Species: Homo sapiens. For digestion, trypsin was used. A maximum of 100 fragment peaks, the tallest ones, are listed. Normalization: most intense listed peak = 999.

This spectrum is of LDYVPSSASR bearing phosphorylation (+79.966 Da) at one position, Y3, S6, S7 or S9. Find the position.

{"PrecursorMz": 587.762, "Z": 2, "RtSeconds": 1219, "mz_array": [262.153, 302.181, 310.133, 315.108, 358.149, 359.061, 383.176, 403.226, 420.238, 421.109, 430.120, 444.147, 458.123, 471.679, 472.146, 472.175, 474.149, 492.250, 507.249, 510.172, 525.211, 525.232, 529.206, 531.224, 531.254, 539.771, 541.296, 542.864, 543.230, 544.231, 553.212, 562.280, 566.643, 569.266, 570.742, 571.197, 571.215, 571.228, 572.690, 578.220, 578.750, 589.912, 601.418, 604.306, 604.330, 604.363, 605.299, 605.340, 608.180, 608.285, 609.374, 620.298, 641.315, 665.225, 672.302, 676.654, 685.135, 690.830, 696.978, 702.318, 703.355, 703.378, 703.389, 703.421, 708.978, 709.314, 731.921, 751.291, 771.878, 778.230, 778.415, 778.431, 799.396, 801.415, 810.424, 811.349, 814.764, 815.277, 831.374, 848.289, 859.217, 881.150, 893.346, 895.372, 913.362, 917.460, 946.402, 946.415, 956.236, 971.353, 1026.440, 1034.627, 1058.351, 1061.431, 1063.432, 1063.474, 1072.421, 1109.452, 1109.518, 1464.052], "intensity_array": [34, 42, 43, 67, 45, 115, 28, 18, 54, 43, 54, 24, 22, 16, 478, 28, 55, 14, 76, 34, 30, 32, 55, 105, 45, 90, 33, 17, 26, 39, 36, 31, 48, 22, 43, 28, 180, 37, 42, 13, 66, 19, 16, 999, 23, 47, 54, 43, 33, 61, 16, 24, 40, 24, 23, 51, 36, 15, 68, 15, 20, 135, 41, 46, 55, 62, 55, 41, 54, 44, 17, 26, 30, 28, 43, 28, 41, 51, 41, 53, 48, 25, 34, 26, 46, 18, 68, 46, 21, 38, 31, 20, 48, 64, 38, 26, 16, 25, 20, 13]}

The modification is on Y3: LDY[+79.9663]VPSSASR. Placement on Y3 fits b3 at 472.146, b4 at 571.215 and y6 at 604.306; placement on S6 does not. The observation of b3 at 472.146, b4 at 571.215 and y6 at 604.306 is consistent with Y3 and inconsistent with S7. The modification must be on Y3, not on S9, to fit b3 at 472.146, b4 at 571.215 and y6 at 604.306.

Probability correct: 99%
Identified fragments:
* 262.153 = y2
* 359.061 = internal-DY[+79.9663]
* 444.147 = a3
* 472.146 = b3
* 507.249 = y5
* 531.224 = y9^2
* 553.212 = b4-18
* 571.215 = b4
* 578.750 = precursor-18^2
* 604.306 = y6
* 703.378 = y7
* 895.372 = b8-18
* 913.362 = b8
* 946.402 = y8
* 1061.431 = y9